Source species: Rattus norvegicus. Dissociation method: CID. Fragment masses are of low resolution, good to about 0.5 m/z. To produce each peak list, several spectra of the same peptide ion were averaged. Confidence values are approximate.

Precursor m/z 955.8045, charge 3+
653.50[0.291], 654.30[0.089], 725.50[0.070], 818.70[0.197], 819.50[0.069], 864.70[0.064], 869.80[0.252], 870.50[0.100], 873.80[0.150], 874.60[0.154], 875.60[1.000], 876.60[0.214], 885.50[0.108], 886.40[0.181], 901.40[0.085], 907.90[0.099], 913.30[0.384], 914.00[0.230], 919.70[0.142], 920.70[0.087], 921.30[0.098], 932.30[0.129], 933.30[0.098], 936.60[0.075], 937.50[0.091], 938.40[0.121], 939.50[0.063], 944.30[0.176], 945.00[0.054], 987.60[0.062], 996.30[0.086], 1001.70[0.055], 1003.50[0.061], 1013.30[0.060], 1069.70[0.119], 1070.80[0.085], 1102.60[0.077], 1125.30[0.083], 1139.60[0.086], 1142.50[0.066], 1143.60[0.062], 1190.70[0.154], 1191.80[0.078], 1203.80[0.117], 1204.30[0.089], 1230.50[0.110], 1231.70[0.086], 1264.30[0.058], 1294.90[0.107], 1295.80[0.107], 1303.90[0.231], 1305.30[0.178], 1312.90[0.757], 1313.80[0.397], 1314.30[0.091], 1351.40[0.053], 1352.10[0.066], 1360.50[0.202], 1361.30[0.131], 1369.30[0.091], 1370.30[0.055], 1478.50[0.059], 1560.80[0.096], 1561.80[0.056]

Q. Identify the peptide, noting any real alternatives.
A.
* KLPFNQFQVQGTGDYEQC(cam)HQSILK [secure, 99%]

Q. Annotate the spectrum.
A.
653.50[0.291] [y_10(2+)], 654.30[0.089] [?], 725.50[0.070] [y_6], 818.70[0.197] [y_14(2+)], 819.50[0.069] [?], 864.70[0.064] [?], 869.80[0.252] [?], 870.50[0.100] [?], 873.80[0.150] [?], 874.60[0.154] [?], 875.60[1.000] [y_22(3+) or b_7], 876.60[0.214] [?], 885.50[0.108] [y_7], 886.40[0.181] [?], 901.40[0.085] [?], 907.90[0.099] [?], 913.30[0.384] [y_23(3+)], 914.00[0.230] [?], 919.70[0.142] [?], 920.70[0.087] [?], 921.30[0.098] [?], 932.30[0.129] [y_16(2+)], 933.30[0.098] [?], 936.60[0.075] [?], 937.50[0.091] [?], 938.40[0.121] [?], 939.50[0.063] [?], 944.30[0.176] [?], 945.00[0.054] [?], 987.60[0.062] [?], 996.30[0.086] [y_17(2+) or y_8-NH3], 1001.70[0.055] [?], 1003.50[0.061] [b_8], 1013.30[0.060] [y_8], 1069.70[0.119] [y_18(2+)], 1070.80[0.085] [?], 1102.60[0.077] [b_9], 1125.30[0.083] [?], 1139.60[0.086] [b_19(2+)], 1142.50[0.066] [y_9], 1143.60[0.062] [?], 1190.70[0.154] [y_20(2+)], 1191.80[0.078] [?], 1203.80[0.117] [b_20(2+)], 1204.30[0.089] [?], 1230.50[0.110] [b_10], 1231.70[0.086] [b_10 M+1], 1264.30[0.058] [y_21(2+)], 1294.90[0.107] [?], 1295.80[0.107] [?], 1303.90[0.231] [b_22(2+) or y_22-H2O(2+)], 1305.30[0.178] [?], 1312.90[0.757] [y_22(2+)], 1313.80[0.397] [?], 1314.30[0.091] [?], 1351.40[0.053] [?], 1352.10[0.066] [?], 1360.50[0.202] [?], 1361.30[0.131] [?], 1369.30[0.091] [y_23(2+)], 1370.30[0.055] [?], 1478.50[0.059] [?], 1560.80[0.096] [b_14], 1561.80[0.056] [b_14 M+1]